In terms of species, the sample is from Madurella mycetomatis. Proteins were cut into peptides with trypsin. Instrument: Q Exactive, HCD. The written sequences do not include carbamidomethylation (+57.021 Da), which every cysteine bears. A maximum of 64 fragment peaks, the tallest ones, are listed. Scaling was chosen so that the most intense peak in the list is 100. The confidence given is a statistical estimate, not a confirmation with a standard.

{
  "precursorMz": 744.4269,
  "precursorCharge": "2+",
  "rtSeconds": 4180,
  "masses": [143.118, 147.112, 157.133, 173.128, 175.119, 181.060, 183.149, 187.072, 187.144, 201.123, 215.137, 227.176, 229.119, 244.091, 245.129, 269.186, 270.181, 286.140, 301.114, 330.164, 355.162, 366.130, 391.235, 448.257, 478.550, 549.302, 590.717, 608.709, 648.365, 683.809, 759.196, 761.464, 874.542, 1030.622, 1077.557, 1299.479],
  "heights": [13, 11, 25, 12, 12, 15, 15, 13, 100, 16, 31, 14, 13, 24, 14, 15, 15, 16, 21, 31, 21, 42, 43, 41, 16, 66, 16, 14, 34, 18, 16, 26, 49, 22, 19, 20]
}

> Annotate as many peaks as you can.
147.112 = y1, 391.235 = y3, 448.257 = y4, 549.302 = y5, 648.365 = y6, 761.464 = y7, 874.542 = y8, 1030.622 = y10, 215.137 = b2, 330.164 = b3, 187.144 = a2, 173.128 = internal VT-28, 201.123 = internal VT, 227.176 = internal LL, 229.119 = internal LD, 244.091 = internal DQ, 245.129 = internal PF, 270.181 = internal GVL, 301.114 = internal DQG

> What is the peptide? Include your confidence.
TLDQGVLLVTGPFK
Estimated probability: 99%

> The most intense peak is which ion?
What appears at m/z 187.144 is a2, namely the first 2 residues (TL), charge 1+, minus CO.

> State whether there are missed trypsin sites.
None present.

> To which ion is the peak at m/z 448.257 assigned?
The peak at m/z 448.257 is y4: the last 4 residues (GPFK), charge 1+.

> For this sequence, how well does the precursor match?
Using the theoretical m/z of 744.4270, one obtains an error of -0.2 ppm.